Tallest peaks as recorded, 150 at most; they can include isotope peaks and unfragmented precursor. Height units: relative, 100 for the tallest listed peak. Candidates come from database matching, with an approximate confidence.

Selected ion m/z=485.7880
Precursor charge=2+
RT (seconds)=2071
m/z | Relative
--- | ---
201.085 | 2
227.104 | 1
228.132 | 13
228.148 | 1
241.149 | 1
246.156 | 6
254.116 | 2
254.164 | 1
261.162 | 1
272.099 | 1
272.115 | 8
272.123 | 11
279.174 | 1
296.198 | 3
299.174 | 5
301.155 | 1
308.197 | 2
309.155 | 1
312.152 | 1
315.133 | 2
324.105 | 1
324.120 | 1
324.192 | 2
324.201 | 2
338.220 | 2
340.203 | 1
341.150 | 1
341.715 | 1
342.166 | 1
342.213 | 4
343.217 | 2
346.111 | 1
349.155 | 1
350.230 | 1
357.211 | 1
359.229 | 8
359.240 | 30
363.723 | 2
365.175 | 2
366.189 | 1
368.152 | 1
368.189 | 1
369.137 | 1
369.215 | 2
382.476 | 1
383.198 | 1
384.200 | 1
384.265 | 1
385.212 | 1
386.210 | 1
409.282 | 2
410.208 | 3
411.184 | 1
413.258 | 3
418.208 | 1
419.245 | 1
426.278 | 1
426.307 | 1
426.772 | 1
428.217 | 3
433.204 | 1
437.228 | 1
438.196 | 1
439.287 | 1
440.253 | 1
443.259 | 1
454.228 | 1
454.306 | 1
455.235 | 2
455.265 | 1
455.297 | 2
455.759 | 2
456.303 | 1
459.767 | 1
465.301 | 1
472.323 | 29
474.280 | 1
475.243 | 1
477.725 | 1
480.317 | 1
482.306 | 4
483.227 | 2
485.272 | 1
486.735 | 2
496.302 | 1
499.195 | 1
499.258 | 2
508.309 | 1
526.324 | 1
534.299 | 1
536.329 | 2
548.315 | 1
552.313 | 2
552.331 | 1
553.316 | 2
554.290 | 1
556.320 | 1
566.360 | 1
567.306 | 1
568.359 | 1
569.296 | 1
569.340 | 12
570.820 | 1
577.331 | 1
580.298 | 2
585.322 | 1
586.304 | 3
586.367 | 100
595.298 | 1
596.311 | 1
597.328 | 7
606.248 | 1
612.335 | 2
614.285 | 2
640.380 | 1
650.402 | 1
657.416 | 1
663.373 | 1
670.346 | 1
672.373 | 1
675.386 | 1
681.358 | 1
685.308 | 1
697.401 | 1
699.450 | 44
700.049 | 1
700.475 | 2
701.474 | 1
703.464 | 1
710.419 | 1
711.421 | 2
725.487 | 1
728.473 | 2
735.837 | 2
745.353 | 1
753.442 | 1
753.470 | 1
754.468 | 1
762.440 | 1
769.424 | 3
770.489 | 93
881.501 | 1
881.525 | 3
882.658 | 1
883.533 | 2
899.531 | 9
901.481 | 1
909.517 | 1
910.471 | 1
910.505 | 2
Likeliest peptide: AEALNILAR
Probability correct: 0.99
Alternatives: n/a
Modified residues: none; Theoretical neutral mass: 969.5607 Da; Matched intensity: 65%; Backbone bonds with an ion: 7 of 8; Source protein: Leucine--tRNA ligase (leuS, B8GW27); Organism: Caulobacter vibrioides; Precursor neutral mass: 969.561 Da; Order taken from the database: A8-R9
Annotated peaks: y2 = 246.16, y3 = 359.24, y4 = 472.32, y5 = 586.37, y6 = 699.45, y6 2+ = 350.23, y7 = 770.49, y8 = 899.53, b2 = 201.09, b3 = 272.12, b4 = 385.21, b6 = 612.34, y2-H2O = 228.15, y3-NH3 = 342.21, y4-NH3 = 455.30, y5-NH3 = 569.34, y6-NH3 2+ = 341.72, y8-H2O = 881.53, b3-H2O = 254.12, a4 = 357.21, ALN internal = 299.17, EALN internal = 428.22, LNIL internal = 454.31, y4-NH3 M+1 = 456.30

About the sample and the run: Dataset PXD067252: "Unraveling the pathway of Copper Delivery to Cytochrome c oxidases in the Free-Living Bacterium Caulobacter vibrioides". The sample was sourced from Caulobacter vibrioides NA1000. The protease used was trypsin. Data acquired on timsTOF Pro.